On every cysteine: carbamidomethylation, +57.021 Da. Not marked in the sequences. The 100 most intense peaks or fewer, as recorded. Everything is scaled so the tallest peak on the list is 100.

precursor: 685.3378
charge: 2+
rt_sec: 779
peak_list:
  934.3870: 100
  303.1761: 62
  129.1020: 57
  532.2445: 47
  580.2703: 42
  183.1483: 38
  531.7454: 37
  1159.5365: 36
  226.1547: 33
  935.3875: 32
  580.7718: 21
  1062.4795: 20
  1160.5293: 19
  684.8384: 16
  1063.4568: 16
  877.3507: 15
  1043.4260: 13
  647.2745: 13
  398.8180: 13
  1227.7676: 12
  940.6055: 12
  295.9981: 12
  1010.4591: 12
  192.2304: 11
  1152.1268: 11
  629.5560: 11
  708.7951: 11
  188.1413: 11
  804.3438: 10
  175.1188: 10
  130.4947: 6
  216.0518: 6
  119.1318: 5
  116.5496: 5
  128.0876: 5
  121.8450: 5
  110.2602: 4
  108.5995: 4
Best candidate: PLPKGTEDNDQR
Est. probability: 99%
PTMs: none
Formula: C56H92N18O22
Error: -1.7 ppm
Share of listed intensity explained: 64%
Backbone bonds with an ion: 8 of 11
Neutral mass: 1368.661 Da
Annotated peaks: 934.3870 [y(8)], 303.1761 [y(2)], 532.2445 [y(4)], 580.2703 [y(10)++], 183.1483 [a(2)], 531.7454 [y(9)++], 1159.5365 [y(10)], 226.1547 [int(PK)], 935.3875 [y(8) isotope], 580.7718 [y(10)++ isotope], 1062.4795 [y(9)], 877.3507 [y(7)], 647.2745 [y(5)], 175.1188 [y(1)]

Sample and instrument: Recorded for this sample: run type: standard. Spectra were acquired by HCD fragmentation. Source: synthetic peptides.